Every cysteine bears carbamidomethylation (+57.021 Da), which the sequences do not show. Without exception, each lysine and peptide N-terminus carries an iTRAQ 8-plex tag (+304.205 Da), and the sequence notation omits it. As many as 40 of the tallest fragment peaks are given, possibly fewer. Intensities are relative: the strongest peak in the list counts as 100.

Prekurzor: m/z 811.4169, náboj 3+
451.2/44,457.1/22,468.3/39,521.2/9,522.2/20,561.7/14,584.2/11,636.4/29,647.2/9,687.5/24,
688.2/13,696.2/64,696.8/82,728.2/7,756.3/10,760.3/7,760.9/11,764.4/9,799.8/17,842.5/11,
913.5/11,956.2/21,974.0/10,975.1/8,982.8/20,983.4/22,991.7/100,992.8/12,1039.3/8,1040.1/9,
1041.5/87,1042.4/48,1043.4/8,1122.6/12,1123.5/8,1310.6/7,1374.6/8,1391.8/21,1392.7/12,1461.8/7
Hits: {"YPYNAQPTANDEQNAK": "99%"}
Mods: only the fixed ones | Elemental formula: C92[13C]14H162N28[15N]2O35 | Theoretical neutral mass: 2431.2229 Da | Precursor mass error: +2.4 ppm | Backbone bonds with an ion: 10 of 15 | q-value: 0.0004
Peak assignments: 991.7 b15^2+; 1041.5 b6; 696.8 y10^2+; 1042.4 b6 M+1; 451.2 y1; 468.3 b1; 636.4 y3; 687.5 y10-H2O^2+; 983.4 y15^2+; 956.2 b14^2+; 1391.8 y10; 522.2 y2; 561.7 y7^2+; 1122.6 y7; 1392.7 y10 M+1; 913.5 b5; 842.5 b4; 974.0 y15-H2O^2+; 764.4 y4; 1374.6 y10-NH3; 1123.5 y7 M+1; 1310.6 b9; 760.3 y11^2+; 728.2 b3

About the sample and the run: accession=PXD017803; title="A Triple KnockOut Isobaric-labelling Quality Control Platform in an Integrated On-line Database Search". Material from Saccharomyces cerevisiae was analysed. The digestion used trypsin. Fragmentation mode: CID. Expect fragment mass errors of up to 0.5 m/z.